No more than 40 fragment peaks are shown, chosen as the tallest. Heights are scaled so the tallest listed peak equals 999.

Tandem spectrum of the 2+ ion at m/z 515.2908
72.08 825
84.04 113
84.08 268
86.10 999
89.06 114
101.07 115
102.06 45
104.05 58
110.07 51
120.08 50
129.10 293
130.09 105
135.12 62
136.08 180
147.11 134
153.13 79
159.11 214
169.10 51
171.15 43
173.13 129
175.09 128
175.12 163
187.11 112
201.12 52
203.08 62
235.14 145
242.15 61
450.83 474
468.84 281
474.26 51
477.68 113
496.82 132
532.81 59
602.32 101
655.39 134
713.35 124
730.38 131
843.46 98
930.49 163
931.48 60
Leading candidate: VSLQQSFSK[+6.0201]
Match confidence: confident
Bonds covered: 6 of 8; Protein: Disco-interacting protein 2 homolog B (Dip2b, Q3UH60); Residues: 1290-1298; Organism: Mus musculus; Measured neutral mass: 1028.567 Da
Assignments:
86.10: imm. L/I
72.08: imm. V
159.11: a2
930.49: y8
730.38: y6
173.13: internal SL-CO
713.35: y6-NH3
101.07: imm. Q
84.04: imm. Q-NH3
187.11: b2
602.32: y5
843.46: y7
153.13: y1
135.12: y1-H2O
242.15: internal LQ
201.12: internal SL
474.26: y4
169.10: b2-H2O
120.08: imm. F

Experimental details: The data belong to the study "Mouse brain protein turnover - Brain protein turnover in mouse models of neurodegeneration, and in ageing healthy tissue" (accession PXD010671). The sample was sourced from Mus musculus. Recorded for this sample: medium: heavy lysine (13C6-lysine) diet. enzyme=trypsin. The instrument in this experiment was Q Exactive; ions were fragmented by HCD.